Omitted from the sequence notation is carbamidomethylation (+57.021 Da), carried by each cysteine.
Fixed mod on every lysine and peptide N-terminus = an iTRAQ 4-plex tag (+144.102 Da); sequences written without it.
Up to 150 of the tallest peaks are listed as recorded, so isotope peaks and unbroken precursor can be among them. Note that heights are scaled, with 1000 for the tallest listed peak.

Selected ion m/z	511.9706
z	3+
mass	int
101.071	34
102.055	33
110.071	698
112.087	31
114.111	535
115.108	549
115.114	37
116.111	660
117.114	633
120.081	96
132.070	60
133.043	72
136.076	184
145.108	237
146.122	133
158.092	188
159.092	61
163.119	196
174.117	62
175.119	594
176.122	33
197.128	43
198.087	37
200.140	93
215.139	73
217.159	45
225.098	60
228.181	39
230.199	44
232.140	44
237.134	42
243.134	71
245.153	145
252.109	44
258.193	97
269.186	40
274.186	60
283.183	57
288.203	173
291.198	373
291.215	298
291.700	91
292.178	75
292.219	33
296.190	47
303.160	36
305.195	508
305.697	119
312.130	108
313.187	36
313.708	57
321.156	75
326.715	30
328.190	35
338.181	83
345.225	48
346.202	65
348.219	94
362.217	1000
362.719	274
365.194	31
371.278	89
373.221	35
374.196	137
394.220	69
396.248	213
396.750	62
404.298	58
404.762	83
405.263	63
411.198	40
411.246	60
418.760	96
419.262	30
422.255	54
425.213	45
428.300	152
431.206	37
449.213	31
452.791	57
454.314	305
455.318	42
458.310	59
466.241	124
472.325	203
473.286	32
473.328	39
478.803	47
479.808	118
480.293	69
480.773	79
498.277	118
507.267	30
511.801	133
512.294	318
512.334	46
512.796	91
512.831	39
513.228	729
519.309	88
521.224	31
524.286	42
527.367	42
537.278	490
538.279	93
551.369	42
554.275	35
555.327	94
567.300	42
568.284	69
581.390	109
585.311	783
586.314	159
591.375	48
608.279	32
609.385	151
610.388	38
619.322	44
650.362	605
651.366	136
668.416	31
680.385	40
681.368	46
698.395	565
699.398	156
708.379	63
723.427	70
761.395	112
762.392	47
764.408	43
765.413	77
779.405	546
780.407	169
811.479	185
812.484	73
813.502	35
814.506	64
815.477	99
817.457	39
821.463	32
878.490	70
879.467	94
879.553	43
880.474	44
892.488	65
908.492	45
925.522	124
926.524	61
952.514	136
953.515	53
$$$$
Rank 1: LLTHNLLSSHVR (0.99)
Modifications: only the fixed ones; Precursor error: -0.6 ppm; Explained intensity: 53%; Bonds covered: 11 of 11; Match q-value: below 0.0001
Interpreted peaks: 110.071 (Imm-H), 112.087 (Imm-R-NH3), 114.111 (reporter ion), 115.108 (reporter ion), 115.114 (reporter ion), 116.111 (reporter ion), 117.114 (reporter ion), 145.108 (tag ion), 158.092 (y1-NH3), 175.119 (y1), 176.122 (y1 iso1), 197.128 (int(LT-H2O)), 215.139 (int(LT)), 225.098 (int(SH)), 230.199 (a1), 237.134 (int(HV)), 252.109 (int(HN)), 258.193 (b1), 274.186 (y2), 296.190 (b4-H2O²⁺), 305.195 (b4²⁺), 305.697 (b4²⁺ iso1), 312.130 (int(SSH)), 362.217 (b5²⁺), 362.719 (b5²⁺ iso1), 365.194 (int(HNL)), 371.278 (b2), 394.220 (y3-NH3), 411.198 (int(SSHV)), 411.246 (y3), 418.760 (b6²⁺), 419.262 (b6²⁺ iso1), 425.213 (int(LSSH)), 454.314 (b3-H2O), 455.318 (b3-H2O iso1), 466.241 (int(LTHN)), 472.325 (b3), 473.328 (b3 iso1), 498.277 (y4), 567.300 (y5-H2O), 568.284 (y5-NH3), 581.390 (a4), 585.311 (y5), 586.314 (y5 iso1), 591.375 (b4-H2O), 609.385 (b4), 610.388 (b4 iso1), 681.368 (y6-NH3), 698.395 (y6), 699.398 (y6 iso1), 723.427 (b5), 811.479 (y7), 812.484 (y7 iso1), 908.492 (y8-NH3), 925.522 (y8), 926.524 (y8 iso1)

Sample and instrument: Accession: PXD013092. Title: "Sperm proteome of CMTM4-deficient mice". Species: Mus musculus. Experimental condition: material: sperm; itraq mix: Cmtm4 knockout and wild type. Digestion protease: trypsin. Acquired on Q Exactive.